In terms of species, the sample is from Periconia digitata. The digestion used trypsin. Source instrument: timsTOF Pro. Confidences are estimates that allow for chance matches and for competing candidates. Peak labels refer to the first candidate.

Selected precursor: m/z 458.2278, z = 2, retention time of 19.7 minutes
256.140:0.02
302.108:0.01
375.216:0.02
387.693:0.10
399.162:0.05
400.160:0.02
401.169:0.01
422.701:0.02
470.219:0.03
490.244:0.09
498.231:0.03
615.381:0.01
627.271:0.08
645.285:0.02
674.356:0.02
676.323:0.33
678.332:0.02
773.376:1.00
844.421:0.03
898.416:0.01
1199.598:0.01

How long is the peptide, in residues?
It has 8 residues.

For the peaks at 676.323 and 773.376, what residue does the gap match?
The interval measures 97.053 and matches proline (P), residue mass 97.053.

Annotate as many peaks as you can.
490.244 [y4], 676.323 [y5], 773.376 [y6], 844.421 [y7], 498.231 [int PWDV]

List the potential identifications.
AAPWDVEK
Match confidence: near certain, 99%

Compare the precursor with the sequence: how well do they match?
The m/z calculates to 458.2322, so the error is -9.5 ppm.

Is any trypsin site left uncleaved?
None present.

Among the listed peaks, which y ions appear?
y4, y5, y6 and y7.